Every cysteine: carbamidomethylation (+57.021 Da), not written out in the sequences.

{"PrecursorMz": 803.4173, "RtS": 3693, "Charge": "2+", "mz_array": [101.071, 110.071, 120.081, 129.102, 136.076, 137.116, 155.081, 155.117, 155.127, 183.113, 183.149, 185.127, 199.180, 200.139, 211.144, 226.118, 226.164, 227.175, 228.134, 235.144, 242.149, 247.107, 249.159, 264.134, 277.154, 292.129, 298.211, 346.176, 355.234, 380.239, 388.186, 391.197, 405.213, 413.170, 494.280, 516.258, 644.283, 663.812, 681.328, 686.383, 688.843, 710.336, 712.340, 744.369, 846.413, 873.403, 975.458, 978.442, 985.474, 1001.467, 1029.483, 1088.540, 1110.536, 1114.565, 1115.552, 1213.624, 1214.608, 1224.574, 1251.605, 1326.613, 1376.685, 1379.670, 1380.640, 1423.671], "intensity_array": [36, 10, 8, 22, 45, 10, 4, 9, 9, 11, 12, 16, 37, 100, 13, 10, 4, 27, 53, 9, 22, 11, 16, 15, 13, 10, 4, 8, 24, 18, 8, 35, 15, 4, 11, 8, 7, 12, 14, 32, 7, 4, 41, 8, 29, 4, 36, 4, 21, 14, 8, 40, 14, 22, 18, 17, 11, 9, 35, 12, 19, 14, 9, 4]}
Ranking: {"ILQYLECPQYLR[+10.0083]": 0.99}
Modified residues: a heavy SILAC label on R12
Molecular formula: C67[13C]6H114N14[15N]4O20S
Share of listed intensity explained: 36%
Backbone bonds with an ion: 8 of 11
Protein: 28S rRNA (uridine-N(3))-methyltransferase (SPOUT1, Q5T280)
Protein positions: 145-156
Measured neutral mass: 1604.820 Da
Assigned peaks: 101.071 = Imm-Q; 136.076 = Imm-Y; 185.127 = y1+; 199.180 = a2+; 227.175 = b2+; 298.211 = y2+; 355.234 = b3+; 405.213 = int. LQY; 681.328 = y10-H2O++; 686.383 = y5+; 846.413 = y6+; 975.458 = y7+; 1088.540 = y8+; 1251.605 = y9+; 1379.670 = y10+

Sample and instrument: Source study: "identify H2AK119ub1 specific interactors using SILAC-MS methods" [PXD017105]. Taxon: Homo sapiens. Recorded for this sample: strain: HEK293T; material: nuclear extract pull-down; extract: mononucleosome pull-down, in-gel digest; bait: H2AK119ub1 mononucleosome and unmodified H2A mononucleosome mixed. Protease for the digest: trypsin. MS/MS on Q Exactive, fragmentation by HCD.